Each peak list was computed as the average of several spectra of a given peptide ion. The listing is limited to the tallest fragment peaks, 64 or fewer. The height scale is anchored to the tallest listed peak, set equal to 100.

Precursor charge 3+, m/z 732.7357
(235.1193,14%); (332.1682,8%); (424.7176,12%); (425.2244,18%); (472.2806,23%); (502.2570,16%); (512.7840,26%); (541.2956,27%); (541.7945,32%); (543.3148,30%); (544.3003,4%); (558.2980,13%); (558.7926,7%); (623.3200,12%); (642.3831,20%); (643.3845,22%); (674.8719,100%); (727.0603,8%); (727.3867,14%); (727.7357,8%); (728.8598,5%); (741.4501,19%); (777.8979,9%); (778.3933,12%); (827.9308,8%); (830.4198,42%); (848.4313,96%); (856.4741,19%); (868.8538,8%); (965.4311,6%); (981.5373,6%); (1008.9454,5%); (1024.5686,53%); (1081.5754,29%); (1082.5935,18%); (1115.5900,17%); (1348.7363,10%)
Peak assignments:
y4+	472.2806
y5+ +A	543.3148
y6+ +V	642.3831
y7+ +V	741.4501
y8+ +D	856.4741
y10+ +PA	1024.5686
y10++	512.7840
y11+ +G	1081.5754
y11++	541.2956
y14+ +PGL	1348.7363
y14++	674.8719
y20++	981.5373
b2+ +HP	235.1193
b3+ +P	332.1682
b6+ +PPP	623.3200
b8+ +PQ	848.4313
b8++	424.7176
b11+ +PGL	1115.5900
b11++	558.2980
b16++	777.8979
b8-H2O+	830.4198
precursor-NH3+++	727.0603
y11++ isotope	541.7945
b11++ isotope	558.7926
precursor-NH3+++ isotope	727.3867
b16++ isotope	778.3933
y11+ isotope	1082.5935
Proposed sequence: HPPPPPPQPGLGPADVVAPISR
ID confidence: firm
Mods: none; Calculated mass: 2195.1851 Da; Intensity explained: 87%; Backbone bonds with an ion: 11 of 21; Residues whose order the peaks leave open: H1-P2, P7-Q8, P9-L11, P13-A14, P19-R22

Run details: In terms of species, the sample is from Zea mays. Fragmentation used: CID.